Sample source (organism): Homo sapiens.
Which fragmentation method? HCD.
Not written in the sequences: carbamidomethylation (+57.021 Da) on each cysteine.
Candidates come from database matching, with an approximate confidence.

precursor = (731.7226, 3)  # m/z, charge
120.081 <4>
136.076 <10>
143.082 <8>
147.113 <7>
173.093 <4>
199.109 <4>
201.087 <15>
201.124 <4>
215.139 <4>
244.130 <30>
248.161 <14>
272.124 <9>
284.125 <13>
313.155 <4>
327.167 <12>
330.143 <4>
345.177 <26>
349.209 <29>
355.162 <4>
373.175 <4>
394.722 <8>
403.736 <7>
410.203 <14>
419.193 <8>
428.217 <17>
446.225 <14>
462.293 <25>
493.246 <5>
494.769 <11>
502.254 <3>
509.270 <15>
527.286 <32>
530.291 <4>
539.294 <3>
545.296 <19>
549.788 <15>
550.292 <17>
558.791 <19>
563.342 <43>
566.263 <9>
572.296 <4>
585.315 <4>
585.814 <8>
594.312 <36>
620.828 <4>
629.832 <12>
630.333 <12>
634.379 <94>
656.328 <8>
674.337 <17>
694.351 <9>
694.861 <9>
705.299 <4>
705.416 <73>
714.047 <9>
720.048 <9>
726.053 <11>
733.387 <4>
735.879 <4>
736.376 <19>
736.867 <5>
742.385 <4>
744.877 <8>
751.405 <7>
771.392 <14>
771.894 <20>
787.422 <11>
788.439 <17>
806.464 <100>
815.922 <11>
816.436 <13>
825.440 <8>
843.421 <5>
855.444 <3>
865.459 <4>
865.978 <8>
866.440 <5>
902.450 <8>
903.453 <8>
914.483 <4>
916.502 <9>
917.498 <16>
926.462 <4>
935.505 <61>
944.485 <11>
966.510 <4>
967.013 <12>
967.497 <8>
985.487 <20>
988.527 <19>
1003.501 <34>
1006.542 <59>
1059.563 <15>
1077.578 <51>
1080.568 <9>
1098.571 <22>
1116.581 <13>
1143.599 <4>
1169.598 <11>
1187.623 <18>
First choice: SGVTTVELDTLAAETAATLTTK
Estimated confidence: confident
Could also be: none found
Modifications: none
Formula: C93H161N23O37
Share of listed intensity explained: 69%
Bond coverage: 19 of 21
Protein match: Ribonucleoside-diphosphate reductase large subunit (RRM1, P23921)
Protein positions: 49-70
Taxon: Homo sapiens
Order taken from the database: S1-V3
Peak annotations:
y1 147.113
y2 248.161
y3 349.209
y4 462.293
y5 563.342
y6 634.379
y7 705.416
y8 806.464
y8++ 403.736
y9 935.505
y10 1006.542
y11 1077.578
y11++ 539.294
b3 244.130
b4 345.177
b5 446.225
b6 545.296
b7 674.337
b8 787.422
b9 902.450
b10 1003.501
b11 1116.581
b12 1187.623
y9-H2O 917.498
y10-H2O 988.527
y10-H2O++ 494.769
y11-H2O 1059.563
y11-H2O++ 530.291
y15-H2O++ 751.405
y17-H2O++ 865.459
y19-H2O++ 966.510
y19-NH3++ 967.013
b4-H2O 327.167
b5-H2O 428.217
b6-H2O 527.286
b7-H2O 656.328
b10-H2O 985.487
b11-H2O 1098.571
b12-H2O 1169.598
p-NH3+++ 726.053
int AA 143.082
int TA 173.093
int AE 201.087
int VT 201.124
int TL 215.139
int AAE 272.124
int AAET 373.175
b9 isotope 903.453